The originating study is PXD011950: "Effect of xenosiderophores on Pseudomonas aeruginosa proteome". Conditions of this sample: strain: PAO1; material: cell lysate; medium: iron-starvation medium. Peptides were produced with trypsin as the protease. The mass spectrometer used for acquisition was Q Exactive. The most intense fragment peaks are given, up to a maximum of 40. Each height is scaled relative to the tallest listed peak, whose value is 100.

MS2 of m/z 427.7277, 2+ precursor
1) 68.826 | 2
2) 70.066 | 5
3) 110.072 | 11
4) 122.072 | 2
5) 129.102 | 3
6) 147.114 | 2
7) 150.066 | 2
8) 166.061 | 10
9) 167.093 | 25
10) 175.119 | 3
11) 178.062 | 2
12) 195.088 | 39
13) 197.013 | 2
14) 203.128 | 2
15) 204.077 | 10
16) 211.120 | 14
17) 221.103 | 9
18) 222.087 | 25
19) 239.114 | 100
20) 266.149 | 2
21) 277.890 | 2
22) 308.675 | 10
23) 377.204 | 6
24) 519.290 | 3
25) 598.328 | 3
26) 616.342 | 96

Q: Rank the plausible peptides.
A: THPSVASR - 95%

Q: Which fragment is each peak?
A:
239.114,b2
616.342,y6
211.120,a2
110.072,immonium H
308.675,y6²⁺
221.103,b2-H2O
377.204,y7²⁺
70.066,immonium P
598.328,y6-H2O
175.119,y1
519.290,y5

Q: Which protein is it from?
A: Carbonic anhydrase (PA0102, Q9I730), residues 184 to 191.

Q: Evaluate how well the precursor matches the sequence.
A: Calc. m/z 427.7276, error +0.3 ppm.

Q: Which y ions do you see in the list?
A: y1, y5, y6 and y7.

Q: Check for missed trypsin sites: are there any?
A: No missed cleavages.